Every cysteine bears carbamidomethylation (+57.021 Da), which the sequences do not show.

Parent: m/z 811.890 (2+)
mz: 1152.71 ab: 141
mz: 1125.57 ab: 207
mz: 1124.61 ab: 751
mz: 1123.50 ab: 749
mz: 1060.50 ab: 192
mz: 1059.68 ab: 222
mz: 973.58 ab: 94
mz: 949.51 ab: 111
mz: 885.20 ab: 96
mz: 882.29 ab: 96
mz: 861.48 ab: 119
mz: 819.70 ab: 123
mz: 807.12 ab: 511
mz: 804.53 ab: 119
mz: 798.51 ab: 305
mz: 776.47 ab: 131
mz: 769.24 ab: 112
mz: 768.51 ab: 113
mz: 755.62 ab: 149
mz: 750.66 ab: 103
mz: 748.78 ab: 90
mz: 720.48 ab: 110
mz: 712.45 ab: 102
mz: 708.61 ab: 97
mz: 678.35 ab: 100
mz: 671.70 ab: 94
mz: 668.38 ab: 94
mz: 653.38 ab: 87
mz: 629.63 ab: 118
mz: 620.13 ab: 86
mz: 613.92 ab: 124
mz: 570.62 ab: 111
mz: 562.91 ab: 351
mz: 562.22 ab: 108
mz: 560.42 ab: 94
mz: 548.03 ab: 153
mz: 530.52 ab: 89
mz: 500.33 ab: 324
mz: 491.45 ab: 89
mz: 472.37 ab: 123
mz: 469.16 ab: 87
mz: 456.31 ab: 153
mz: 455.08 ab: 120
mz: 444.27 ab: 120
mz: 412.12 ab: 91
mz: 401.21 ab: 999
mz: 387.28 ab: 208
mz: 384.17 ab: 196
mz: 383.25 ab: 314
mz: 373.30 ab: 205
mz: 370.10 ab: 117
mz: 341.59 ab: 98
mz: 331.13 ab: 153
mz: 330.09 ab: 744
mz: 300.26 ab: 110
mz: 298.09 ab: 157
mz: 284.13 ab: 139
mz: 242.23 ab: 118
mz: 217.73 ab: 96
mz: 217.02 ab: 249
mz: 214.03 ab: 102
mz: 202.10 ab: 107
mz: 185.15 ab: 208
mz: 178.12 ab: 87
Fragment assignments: y7 = 882.29; y10 +PGS = 1123.50; y10++ = 562.22; b2 +SE = 217.02; b3 +L = 330.09; b4 +A = 401.21; b5 +V = 500.33; y5-H2O = 653.38; b4-H2O = 383.25; a4 = 373.30; a5 = 472.37; y6 or y14++ = 768.51
What it could be:
  SELAVPGSNPTFM(ox)EK, probability 0.99
Calculated monoisotopic mass: 1621.7658 Da
Bonds covered: 5 of 14
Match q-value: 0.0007
Species: Methylorubrum extorquens

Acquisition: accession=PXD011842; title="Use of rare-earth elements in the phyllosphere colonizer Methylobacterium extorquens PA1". Sample source (organism): Methylorubrum extorquens PA1. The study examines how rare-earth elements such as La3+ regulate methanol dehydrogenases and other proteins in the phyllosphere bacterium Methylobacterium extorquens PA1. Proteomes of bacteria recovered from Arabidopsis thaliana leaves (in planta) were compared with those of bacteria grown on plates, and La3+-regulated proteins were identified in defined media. Digest: trypsin. MS instrument: Orbitrap Fusion | fragmentation: HCD. MS2 resolution: low (0.5 m/z tolerance).